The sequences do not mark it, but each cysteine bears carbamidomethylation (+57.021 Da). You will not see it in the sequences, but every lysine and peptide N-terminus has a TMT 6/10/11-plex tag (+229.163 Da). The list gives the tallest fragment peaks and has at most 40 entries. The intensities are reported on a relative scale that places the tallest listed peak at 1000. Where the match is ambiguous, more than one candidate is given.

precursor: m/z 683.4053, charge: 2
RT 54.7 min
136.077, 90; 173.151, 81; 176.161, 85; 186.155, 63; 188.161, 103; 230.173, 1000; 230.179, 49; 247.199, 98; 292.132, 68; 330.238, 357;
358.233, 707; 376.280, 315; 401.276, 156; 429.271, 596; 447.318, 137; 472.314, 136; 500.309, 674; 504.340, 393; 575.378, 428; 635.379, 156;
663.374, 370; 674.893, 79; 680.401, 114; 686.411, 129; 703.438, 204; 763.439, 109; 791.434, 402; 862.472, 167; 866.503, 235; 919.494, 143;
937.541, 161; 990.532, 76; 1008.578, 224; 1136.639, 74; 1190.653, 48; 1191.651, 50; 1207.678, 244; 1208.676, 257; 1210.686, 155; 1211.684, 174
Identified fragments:
376.280 → y1
447.318 → y2
504.340 → y3
575.378 → y4
703.438 → y5
866.503 → y6
937.541 → y7
1008.578 → y8
358.233 → b1
429.271 → b2
500.309 → b3
663.374 → b4
791.434 → b5
862.472 → b6
919.494 → b7
990.532 → b8
686.411 → y5-NH3
330.238 → a1
401.276 → a2
472.314 → a3
635.379 → a4
763.439 → a5
674.893 → prec-NH3++
292.132 → internal YQ
136.077 → Imm-Y
230.173 → cleaved tag
Peptide call: QAAYQAGAK
Est. probability: 0.99
PTMs: only the fixed ones | Theoretical neutral mass: 1364.7818 Da | Mass error: +10.4 ppm | Explained intensity: 83% | Backbone bonds with an ion: 8 of 8 | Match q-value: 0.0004 | From protein: Cell shape-determining protein MreB (mreB, B8FZ06) | Position in protein: 117-125 | Residues the ladder does not order: none

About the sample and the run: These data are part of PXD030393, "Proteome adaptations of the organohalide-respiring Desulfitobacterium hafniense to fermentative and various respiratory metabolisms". The biological material was derived from Desulfitobacterium hafniense DCB-2. Experimental condition: strain: DCB-2; material: cells; extract: OFF-Gel peptide fraction; fraction: 12. The protease here was trypsin. Fragmentation was carried out by HCD, with Orbitrap Fusion Lumos as the instrument.